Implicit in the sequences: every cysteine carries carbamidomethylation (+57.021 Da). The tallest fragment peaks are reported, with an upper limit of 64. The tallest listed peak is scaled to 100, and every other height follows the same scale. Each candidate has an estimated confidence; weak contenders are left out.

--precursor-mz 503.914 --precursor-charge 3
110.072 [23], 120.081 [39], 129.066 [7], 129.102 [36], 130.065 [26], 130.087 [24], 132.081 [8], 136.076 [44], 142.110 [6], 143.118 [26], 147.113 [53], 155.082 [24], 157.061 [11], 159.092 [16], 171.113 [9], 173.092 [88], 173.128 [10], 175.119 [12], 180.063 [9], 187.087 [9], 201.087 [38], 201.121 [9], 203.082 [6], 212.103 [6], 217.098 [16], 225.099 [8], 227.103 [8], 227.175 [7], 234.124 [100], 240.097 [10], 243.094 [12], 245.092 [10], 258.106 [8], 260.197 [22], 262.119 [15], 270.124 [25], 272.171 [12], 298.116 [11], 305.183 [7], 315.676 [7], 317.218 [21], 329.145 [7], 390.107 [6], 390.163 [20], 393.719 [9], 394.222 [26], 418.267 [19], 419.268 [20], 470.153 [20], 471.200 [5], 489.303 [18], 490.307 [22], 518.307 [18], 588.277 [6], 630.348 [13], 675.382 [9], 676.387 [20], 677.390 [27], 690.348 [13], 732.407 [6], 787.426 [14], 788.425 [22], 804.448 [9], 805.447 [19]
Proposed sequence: HSYTVYEPEVSAK
Estimated confidence: very likely, 90%
PTMs: none | Chemical formula: C68H100N16O23 | Calculated monoisotopic mass: 1508.7147 Da | Explained intensity: 20% | From protein: EGF-like domain-containing protein (C09F9.2, O62055) | Protein positions: 1330-1342 | Order taken from the database: H1-S2, Y3-V5, Y6-E7, P8-V10, S11-A12
Labelled peaks: 110.072 is imm. H; 129.102 is y1-H2O; 130.087 is y1-NH3; 136.076 is imm. Y; 147.113 is y1; 201.121 is y2-NH3; 225.099 is b2; 305.183 is y3; 315.676 is y6 2+; 471.200 is b4-H2O; 588.277 is b5; 630.348 is y6

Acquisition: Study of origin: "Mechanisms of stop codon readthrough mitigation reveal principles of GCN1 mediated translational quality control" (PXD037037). Species in the dataset: Caenorhabditis elegans and Homo sapiens. The protease here was trypsin. MS2 spectra: HCD, acquired on Q Exactive HF.